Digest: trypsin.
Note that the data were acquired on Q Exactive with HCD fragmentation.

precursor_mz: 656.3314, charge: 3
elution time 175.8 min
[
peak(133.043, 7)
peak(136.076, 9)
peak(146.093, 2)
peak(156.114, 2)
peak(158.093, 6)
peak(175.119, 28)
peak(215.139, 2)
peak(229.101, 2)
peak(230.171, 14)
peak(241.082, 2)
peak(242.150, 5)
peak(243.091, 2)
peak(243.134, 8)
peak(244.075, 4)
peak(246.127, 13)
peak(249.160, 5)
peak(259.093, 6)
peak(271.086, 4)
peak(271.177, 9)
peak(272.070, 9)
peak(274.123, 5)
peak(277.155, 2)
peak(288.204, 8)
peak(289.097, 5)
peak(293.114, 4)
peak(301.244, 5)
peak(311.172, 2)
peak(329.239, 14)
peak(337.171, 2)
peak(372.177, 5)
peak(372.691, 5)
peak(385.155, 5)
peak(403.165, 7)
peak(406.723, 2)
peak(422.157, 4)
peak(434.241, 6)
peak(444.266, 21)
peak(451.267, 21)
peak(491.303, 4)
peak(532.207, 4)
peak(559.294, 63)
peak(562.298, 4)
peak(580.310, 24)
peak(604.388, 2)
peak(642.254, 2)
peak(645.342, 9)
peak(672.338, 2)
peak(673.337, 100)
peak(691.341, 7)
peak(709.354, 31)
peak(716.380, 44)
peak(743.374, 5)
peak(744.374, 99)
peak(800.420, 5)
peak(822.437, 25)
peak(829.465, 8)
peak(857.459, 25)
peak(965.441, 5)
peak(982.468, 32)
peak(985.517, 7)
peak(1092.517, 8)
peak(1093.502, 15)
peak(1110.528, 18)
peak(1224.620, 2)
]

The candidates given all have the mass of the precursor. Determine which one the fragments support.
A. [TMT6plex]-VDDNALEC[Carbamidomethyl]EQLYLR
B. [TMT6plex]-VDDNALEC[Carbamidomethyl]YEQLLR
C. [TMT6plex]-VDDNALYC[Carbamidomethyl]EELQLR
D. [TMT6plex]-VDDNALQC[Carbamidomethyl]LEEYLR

Choice D ([TMT6plex]-VDDNALQC[Carbamidomethyl]LEEYLR). Count the b and y ions that match: 10 for A, 9 for B, 9 for C and 15 for D.

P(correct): 99%
Peak identities: 175.119 y1 +R, 288.204 y2 +L, 451.267 y3 +Y, 580.310 y4 +E, 709.354 y5 +E, 822.437 y6 +L, 982.468 y7 +C[Carbamidomethyl], 1110.528 y8 +Q, 329.239 b1 +[TMT6plex]-V, 444.266 b2 +D, 559.294 b3 +D, 673.337 b4 +N, 744.374 b5 +A, 857.459 b6 +L, 985.517 b7 +Q, 158.093 y1-NH3, 271.177 y2-NH3, 434.241 y3-NH3, 562.298 y4-H2O, 691.341 y5-H2O, 965.441 y7-NH3, 1092.517 y8-H2O, 1093.502 y8-NH3, 301.244 a1, 645.342 a4, 716.380 a5, 829.465 a6, 215.139 LE-CO internal, 241.082 EE-H2O internal, 242.150 LQ internal, 243.134 LE internal, 246.127 C[Carbamidomethyl]L-CO internal, 249.160 YL-CO internal, 259.093 EE internal, 274.123 C[Carbamidomethyl]L internal, 277.155 YL internal, 289.097 QC[Carbamidomethyl] internal, 293.114 EY internal, 372.177 LEE internal, 385.155 C[Carbamidomethyl]LE-H2O internal, 403.165 C[Carbamidomethyl]LE internal, 422.157 EEY internal, 532.207 C[Carbamidomethyl]LEE internal, 133.043 imm. C(cam), 136.076 imm. Y, 230.171 tag ion